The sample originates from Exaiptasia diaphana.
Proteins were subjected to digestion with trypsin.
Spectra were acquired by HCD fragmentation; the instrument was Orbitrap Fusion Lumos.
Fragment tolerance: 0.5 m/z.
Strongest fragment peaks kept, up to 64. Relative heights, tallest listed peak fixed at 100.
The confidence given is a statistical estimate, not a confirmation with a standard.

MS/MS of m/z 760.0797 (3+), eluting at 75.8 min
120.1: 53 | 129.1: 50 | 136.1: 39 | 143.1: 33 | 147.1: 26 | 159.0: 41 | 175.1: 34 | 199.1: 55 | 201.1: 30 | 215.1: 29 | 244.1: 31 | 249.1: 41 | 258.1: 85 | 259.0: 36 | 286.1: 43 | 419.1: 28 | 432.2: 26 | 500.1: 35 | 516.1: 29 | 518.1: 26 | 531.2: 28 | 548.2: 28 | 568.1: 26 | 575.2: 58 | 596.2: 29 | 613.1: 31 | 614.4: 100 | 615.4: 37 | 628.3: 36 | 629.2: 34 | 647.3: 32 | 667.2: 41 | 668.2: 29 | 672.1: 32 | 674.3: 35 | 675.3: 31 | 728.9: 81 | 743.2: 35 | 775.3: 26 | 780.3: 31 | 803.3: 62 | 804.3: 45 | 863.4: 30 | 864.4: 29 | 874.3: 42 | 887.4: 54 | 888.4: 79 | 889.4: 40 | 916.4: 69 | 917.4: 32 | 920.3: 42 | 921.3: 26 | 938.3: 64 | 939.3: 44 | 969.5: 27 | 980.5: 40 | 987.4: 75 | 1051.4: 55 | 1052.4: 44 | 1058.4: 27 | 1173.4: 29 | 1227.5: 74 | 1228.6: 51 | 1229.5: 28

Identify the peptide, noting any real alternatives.
[Gln->pyro-Glu]-QHPSYALTGIPTLIEVGTNKR
Est. probability: 99%

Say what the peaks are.
614.4: y11^2; 1227.5: y11; 916.4: y8; 938.3: b9; 803.3: y7; 575.2: y5; 1051.4: b10; 1228.6: y11 13C; 939.3: b9 13C; 1052.4: b10 13C; 920.3: b9-H2O; 249.1: b2; 667.2: b6; 136.1: imm. Y; 674.3: y6; 175.1: y1; 917.4: y8 13C; 780.3: b7; 596.2: b5; 518.1: y4; 568.1: a5; 432.2: b8-H2O^2

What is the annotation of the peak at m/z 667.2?
That's b6 at m/z 667.2, in other words the first 6 residues (QHPSYA), charge 1+.